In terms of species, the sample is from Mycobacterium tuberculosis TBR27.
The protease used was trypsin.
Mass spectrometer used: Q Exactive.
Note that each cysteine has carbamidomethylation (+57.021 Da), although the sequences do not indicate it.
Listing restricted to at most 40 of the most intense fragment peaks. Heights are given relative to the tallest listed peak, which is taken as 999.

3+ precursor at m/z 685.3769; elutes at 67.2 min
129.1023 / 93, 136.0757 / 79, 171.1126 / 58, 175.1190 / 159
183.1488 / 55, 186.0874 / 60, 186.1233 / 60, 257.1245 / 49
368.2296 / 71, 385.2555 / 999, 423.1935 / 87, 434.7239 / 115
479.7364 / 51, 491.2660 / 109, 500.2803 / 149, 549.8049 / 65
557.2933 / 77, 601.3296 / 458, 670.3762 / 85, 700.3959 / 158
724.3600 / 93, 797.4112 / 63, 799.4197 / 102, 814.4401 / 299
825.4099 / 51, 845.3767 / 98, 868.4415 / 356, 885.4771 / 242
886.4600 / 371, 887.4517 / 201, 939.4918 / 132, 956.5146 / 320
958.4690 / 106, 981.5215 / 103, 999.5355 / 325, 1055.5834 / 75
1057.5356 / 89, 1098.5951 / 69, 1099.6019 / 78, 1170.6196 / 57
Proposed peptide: KVEAELESLVAANVTDPIR
Reliability: very high
Elemental formula: C89H152N24O31
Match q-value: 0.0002
Protein match: Ribonuclease J (rnj, P9WGZ9)
Species: Mycobacterium tuberculosis
Observed mass: 2053.109 Da
Order taken from the database: K1-E5, S8-L9, P17-I18
Identified fragments: internal-VA at 171.1126, y1 at 175.1190, internal-AN at 186.0874, internal-AAN at 257.1245, y3-17 at 368.2296, y3 at 385.2555, b8-18^2+ at 434.7239, b9-18^2+ at 491.2660, y4 at 500.2803, b10^2+ at 549.8049, b5 at 557.2933, y5 at 601.3296, b6 at 670.3762, y6 at 700.3959, y7-17 at 797.4112, b7 at 799.4197, y7 at 814.4401, b8-18 at 868.4415, y8 at 885.4771, y9-17 at 939.4918, y9 at 956.5146, b9-18 at 981.5215, b9 at 999.5355, y10 at 1055.5834, b10 at 1098.5951, b10 13C at 1099.6019